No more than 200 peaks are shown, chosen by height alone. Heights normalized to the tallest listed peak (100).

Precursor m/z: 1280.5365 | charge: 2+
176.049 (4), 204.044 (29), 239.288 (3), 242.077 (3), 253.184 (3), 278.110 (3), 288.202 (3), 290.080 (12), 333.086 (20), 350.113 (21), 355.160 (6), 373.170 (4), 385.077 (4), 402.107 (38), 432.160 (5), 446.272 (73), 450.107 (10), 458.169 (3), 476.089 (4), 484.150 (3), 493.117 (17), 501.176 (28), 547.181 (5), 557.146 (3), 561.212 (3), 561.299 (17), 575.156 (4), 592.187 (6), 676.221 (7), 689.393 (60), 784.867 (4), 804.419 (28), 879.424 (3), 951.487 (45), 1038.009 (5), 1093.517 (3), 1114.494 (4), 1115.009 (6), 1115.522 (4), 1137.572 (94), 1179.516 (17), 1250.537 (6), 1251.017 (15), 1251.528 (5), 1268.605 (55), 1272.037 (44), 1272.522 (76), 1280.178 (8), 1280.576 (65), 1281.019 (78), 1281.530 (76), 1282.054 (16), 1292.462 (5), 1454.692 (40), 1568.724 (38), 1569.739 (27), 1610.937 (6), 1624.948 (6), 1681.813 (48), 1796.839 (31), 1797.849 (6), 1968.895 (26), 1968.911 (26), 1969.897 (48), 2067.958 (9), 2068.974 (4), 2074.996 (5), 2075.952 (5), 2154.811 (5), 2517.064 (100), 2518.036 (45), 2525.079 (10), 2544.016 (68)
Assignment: (carb)-C(cam)EC(cam)VGDDINWMWFDKDGTLR
Reliability: 0.80
Other candidates: none in contention
Measured neutral mass: 2559.058 Da
Peak identities: 1137.572 [y9], 446.272 [y4], 689.393 [y6], 1268.605 [y10], 1969.897 [y16 isotope], 1681.813 [y13], 951.487 [y8], 1272.037 [p-NH3^2], 1454.692 [y11], 1568.724 [y12], 1796.839 [y14], 204.044 [b1], 804.419 [y7], 1569.739 [y12 isotope], 1968.895 [y16], 333.086 [b2], 561.299 [y5], 493.117 [b3], 290.080 [EC(cam) internal], 2067.958 [y17], 592.187 [b4], 1797.849 [y14 isotope], 1292.462 [b10], 2154.811 [b17-NH3], 176.049 [a1], 2068.974 [y17 isotope], 1114.494 [y18^2], 784.867 [y12^2], 288.202 [y2]

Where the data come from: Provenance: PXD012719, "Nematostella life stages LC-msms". Species: Nematostella vectensis. Digest: trypsin. The data come from Q Exactive. Fragment peaks have been charge-reduced to 1+ wherever their charge could be determined.